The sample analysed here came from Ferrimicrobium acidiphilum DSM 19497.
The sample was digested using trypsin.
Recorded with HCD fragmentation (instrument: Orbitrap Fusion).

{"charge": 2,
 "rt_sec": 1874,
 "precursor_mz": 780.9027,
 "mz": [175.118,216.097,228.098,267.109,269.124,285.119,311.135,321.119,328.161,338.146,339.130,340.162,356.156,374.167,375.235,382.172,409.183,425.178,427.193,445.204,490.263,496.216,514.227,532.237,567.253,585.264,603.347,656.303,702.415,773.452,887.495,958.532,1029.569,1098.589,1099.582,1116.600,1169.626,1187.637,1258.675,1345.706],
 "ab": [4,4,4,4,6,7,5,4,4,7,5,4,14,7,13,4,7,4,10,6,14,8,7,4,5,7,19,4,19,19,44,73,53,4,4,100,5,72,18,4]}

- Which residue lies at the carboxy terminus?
  The residue is arginine (R).

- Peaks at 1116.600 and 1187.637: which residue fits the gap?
  A residue mass of 71.037, that of alanine (A), matches the observed gap of 71.037.

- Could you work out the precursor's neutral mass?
  1559.791 Da [(m/z − 1.00728) × 2].

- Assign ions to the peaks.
  175.12 y1 | 216.10 b3 | 285.12 b4-H2O | 328.16 internal AANA | 356.16 b5-H2O | 374.17 b5 | 375.24 y3 | 427.19 b6-H2O | 445.20 b6 | 490.26 y4 | 514.23 b7-H2O | 532.24 b7 | 585.26 b8-H2O | 603.35 y5 | 656.30 b9-H2O | 702.42 y6 | 773.45 y7 | 887.50 y8 | 958.53 y9 | 1029.57 y10 | 1098.59 y11-H2O | 1099.58 y11-NH3 | 1116.60 y11 | 1169.63 y12-H2O | 1187.64 y12 | 1258.68 y13 | 1345.71 y14

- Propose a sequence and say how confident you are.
  GASSAASAANAVIDTVR, probability 99%

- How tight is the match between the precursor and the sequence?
  Taking 780.9025 as the calculated m/z, the error equals +0.3 ppm.